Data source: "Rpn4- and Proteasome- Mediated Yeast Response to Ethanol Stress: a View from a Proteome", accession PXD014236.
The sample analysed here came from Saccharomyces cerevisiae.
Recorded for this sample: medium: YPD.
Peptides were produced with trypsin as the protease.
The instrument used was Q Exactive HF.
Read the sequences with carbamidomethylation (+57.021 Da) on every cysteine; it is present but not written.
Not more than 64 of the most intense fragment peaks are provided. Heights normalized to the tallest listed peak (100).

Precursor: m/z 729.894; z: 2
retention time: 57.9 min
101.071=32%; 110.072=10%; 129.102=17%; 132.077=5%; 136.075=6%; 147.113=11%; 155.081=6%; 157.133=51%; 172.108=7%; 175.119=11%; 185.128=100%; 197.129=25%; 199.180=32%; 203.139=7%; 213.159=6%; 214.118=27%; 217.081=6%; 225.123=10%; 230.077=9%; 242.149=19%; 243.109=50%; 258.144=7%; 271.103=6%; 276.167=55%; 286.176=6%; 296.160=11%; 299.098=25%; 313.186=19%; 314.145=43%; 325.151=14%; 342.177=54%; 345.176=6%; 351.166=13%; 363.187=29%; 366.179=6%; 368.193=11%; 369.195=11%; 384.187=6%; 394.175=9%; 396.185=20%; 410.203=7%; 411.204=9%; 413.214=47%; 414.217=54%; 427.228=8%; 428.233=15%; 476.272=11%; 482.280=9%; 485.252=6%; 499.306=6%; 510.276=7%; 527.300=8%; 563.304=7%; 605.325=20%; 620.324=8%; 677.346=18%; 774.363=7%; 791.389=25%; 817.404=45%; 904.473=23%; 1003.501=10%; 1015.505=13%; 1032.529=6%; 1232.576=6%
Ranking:
#1 LAEIQLNGGSISEK - 99%
Elemental formula: C62H107N17O23
Theoretical neutral mass: 1457.7726 Da
From protein: Large ribosomal subunit protein uL3 (RPL3, P14126)
Protein positions: 178-191
Protein's organism: Saccharomyces cerevisiae
Measured neutral mass: 1457.773 Da
Specificity: one end was not made by the enzyme
Order taken from the database: L1-A2, E3-I4, S12-E13
Explained peaks: 185.128: b2, 342.177: LNGG internal, 157.133: a2, 413.214: QLNG internal, 101.071: Imm-Q, 363.187: y3, 791.389: y8, 904.473: y9, 677.346: y7, 129.102: y1-H2O, 1015.505: y10-NH3, 147.113: y1, 296.160: b3-H2O, 476.272: y4, 620.324: y6, 774.363: y8-NH3, 258.144: y2-H2O, 563.304: y5, 1032.529: y10, 345.176: y3-H2O, 286.176: a3